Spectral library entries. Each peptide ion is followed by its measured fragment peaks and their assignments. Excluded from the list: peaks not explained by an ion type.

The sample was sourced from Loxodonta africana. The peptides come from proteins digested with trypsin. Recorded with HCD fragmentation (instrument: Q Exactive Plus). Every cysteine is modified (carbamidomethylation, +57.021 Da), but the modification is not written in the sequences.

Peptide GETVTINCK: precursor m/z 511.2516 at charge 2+
{72.081, 199} V immonium
{74.061, 107} T immonium
{84.045, 124} E-H2O immonium
{84.082, 77} K-NH3 immonium
{86.097, 154} L/I immonium
{102.056, 96} E immonium
{129.102, 191} y1-H2O
{130.087, 61} y1-NH3
{147.113, 74} y1
{159.076, 376} a2
{173.128, 370} int(TV-CO)
{183.114, 50} int(TV-H2O)
{187.071, 524} b2
{187.144, 53} int(TI-CO)
{201.123, 121} int(TV)
{215.139, 67} int(TI)
{270.108, 388} b3-H2O
{288.118, 238} b3
{302.172, 55} int(TVT)
{307.143, 326} y2
{329.180, 51} int(TIN)
{369.178, 64} b4-H2O
{404.161, 119} y3-NH3
{409.212, 51} y7-H2O^2+
{409.714, 53} y7-H2O^2+ M+1
{421.186, 543} y3
{534.268, 239} y4
{635.317, 999} y5
{734.383, 201} y6
{835.434, 132} y7
ID confidence: confident